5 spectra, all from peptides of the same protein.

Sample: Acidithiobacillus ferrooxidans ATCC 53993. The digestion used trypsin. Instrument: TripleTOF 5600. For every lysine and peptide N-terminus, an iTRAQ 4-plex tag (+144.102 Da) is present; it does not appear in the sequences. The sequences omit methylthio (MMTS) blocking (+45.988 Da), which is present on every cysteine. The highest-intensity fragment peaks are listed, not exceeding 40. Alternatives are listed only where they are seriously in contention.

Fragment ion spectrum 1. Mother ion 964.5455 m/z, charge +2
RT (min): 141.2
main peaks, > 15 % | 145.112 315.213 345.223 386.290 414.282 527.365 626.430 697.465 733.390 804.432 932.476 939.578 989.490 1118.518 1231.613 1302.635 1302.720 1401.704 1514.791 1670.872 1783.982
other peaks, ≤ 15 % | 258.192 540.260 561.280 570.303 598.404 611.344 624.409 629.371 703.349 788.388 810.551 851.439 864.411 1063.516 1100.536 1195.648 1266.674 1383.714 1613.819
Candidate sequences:
  IGVLVALEGQAATSELGR	99%
Ion assignments:
345.22	y3
733.39	y7
804.43	y8
932.48	y9
989.49	y10
1118.52	y11
1231.61	y12
1302.64	y13
1401.70	y14
1514.79	y15
1670.87	y17
258.19	b1
315.21	b2
414.28	b3
527.37	b4
626.43	b5
697.47	b6
810.55	b7
939.58	b8
1100.54	y11-H2O
1383.71	y14-H2O
386.29	a3

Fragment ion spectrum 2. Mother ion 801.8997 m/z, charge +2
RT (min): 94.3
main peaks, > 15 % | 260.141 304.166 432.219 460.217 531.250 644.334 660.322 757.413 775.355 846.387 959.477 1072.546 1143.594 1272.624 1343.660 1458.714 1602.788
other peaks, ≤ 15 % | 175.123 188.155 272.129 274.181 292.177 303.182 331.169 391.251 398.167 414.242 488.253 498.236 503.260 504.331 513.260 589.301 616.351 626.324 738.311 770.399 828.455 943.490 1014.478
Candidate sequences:
  DAEALLADAGVEER	99%
Ion assignments:
304.17	y2
589.30	y5
660.32	y6
775.36	y7
846.39	y8
959.48	y9
1072.55	y10
1143.59	y11
1272.62	y12
1343.66	y13
260.14	b1
331.17	b2
460.22	b3
531.25	b4
644.33	b5
757.41	b6
828.46	b7
943.49	b8
626.32	b5-H2O
303.18	a2
432.22	a3

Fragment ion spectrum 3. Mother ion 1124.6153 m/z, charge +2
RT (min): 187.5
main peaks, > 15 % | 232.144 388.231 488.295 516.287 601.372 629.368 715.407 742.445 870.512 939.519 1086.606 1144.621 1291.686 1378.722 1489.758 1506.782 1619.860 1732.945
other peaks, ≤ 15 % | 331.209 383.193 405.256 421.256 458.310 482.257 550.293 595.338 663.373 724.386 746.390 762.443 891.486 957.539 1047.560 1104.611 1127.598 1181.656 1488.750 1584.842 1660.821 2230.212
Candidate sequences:
  SVGQLIQSFPGVEVLEFVR	99%
Ion assignments:
421.26	y3
550.29	y4
663.37	y5
762.44	y6
891.49	y7
1047.56	y9
1144.62	y10
1291.69	y11
1378.72	y12
1506.78	y13
1619.86	y14
1732.95	y15
232.14	b1
331.21	b2
388.23	b3
516.29	b4
629.37	b5
742.45	b6
870.51	b7
957.54	b8
1104.61	b9
1127.60	y10-NH3
1488.75	y13-H2O
1489.76	y13-NH3
939.52	b8-H2O
1086.61	b9-H2O
601.37	a5
482.26	int(PGVEV)
595.34	int(PGVEVL)

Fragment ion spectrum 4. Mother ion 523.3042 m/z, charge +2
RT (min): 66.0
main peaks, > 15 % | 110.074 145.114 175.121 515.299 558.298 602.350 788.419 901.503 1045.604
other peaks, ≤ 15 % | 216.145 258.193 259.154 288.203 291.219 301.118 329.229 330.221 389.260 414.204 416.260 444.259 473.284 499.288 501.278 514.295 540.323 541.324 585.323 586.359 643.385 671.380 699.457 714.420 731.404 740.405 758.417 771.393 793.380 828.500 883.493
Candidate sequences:
  LGENISLR	99%
Ion assignments:
175.12	y1
288.20	y2
602.35	y5
731.40	y6
788.42	y7
258.19	b1
444.26	b3
558.30	b4
671.38	b5
758.42	b6
771.39	y7-NH3
740.41	b6-H2O
416.26	a3
643.39	a5
514.30	p-H2O^2

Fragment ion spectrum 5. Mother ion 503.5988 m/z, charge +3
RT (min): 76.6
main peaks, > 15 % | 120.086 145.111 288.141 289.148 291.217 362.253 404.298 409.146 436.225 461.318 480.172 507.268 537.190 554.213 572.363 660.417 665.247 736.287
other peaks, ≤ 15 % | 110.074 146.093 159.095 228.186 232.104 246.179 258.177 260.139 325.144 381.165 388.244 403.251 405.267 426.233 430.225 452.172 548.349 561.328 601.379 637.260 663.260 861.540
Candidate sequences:
  DCAGQALAQGLK	99%
Ion assignments:
291.22	y1
404.30	y2
461.32	y3
660.42	y5
260.14	b1
480.17	b3
537.19	b4
665.25	b5
736.29	b6
572.36	y4-NH3
452.17	a3

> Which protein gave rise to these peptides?
Elongation factor Ts (tsf, B5EQP9).

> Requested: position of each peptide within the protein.
DCAGQALAQGLK (96-107), DAEALLADAGVEER (108-121), LGENISLR (129-136), IGVLVALEGQAATSELGR (157-174), SVGQLIQSFPGVEVLEFVR (248-266).

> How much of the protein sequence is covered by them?
71 of the 292 residues, or 24%.